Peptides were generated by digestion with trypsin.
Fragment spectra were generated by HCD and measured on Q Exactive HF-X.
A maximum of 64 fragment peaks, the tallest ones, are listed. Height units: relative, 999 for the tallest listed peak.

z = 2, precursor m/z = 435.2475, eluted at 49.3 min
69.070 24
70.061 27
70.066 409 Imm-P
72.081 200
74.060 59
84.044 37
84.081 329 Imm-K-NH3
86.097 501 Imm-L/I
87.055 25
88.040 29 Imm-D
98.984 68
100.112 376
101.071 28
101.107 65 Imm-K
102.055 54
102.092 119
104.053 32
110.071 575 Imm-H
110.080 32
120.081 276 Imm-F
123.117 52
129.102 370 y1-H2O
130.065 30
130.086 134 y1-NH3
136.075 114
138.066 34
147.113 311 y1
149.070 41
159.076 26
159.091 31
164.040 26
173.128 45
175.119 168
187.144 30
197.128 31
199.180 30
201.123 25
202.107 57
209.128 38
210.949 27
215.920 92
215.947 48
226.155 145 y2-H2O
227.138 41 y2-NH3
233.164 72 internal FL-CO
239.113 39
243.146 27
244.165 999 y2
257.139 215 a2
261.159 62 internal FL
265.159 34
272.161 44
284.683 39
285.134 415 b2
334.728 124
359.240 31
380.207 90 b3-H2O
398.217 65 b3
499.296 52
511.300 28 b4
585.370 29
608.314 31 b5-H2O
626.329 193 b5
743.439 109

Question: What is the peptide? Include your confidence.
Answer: HFLLDPK
Certainty: high

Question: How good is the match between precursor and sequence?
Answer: Taking 435.2476 as the calculated m/z, the error equals -0.3 ppm.

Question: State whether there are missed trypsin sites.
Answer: The peptide contains none.